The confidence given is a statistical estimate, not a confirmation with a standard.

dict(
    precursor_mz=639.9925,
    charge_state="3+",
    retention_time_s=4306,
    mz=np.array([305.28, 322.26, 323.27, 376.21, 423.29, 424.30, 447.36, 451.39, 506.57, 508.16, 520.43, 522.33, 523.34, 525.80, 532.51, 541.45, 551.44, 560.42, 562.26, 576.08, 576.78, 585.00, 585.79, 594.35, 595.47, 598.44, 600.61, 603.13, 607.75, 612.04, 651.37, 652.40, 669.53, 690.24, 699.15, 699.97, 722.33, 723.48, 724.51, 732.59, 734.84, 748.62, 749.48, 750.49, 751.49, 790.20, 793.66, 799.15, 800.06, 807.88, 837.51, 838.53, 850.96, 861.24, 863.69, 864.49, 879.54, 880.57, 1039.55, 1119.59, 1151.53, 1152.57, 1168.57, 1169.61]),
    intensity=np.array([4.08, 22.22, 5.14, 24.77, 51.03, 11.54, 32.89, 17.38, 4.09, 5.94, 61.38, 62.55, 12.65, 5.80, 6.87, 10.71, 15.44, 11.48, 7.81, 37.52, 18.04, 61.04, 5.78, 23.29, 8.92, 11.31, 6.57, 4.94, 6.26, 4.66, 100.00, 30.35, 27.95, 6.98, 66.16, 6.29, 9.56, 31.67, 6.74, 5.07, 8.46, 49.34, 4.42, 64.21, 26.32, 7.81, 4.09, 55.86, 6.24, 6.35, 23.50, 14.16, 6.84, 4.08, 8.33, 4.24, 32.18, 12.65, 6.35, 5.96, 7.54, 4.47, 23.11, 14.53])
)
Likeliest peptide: [iTRAQ8plex]-AAFENW[Oxidation]EVEVTFR
Match confidence: probable, 90%
Explained intensity: 80%
Bonds covered: 10 of 12
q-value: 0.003
Observed mass: 1916.956 Da
Matched peaks: 305.28 is y2-NH3; 322.26 is y2; 376.21 is b1 or y6++; 423.29 is y3; 424.30 is y3 iso1; 447.36 is b2; 520.43 is b6++; 522.33 is y4; 523.34 is y4 iso1; 541.45 is y8++; 576.08 is b7-H2O++; 585.00 is b7++; 594.35 is b3; 595.47 is b3 iso1; 598.44 is y9++; 651.37 is y5; 652.40 is y5 iso1; 699.15 is b9++; 723.48 is b4; 724.51 is b4 iso1; 748.62 is b10++; 750.49 is y6; 751.49 is y6 iso1; 799.15 is b11++; 837.51 is b5; 838.53 is b5 iso1; 863.69 is b12-H2O++; 879.54 is y7; 880.57 is y7 iso1; 1039.55 is b6; 1168.57 is b7; 1169.61 is b7 iso1

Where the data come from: The sample is from Rattus rattus. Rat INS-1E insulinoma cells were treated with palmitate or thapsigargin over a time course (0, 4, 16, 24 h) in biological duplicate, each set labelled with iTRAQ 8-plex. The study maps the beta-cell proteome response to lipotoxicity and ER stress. Sample details: material: INS-1E insulinoma cells; strain: INS-1E. Peptides were produced with trypsin as the protease. Acquired on LTQ Orbitrap Velos with CID. Low-resolution MS/MS; allow 0.5 m/z on fragment masses.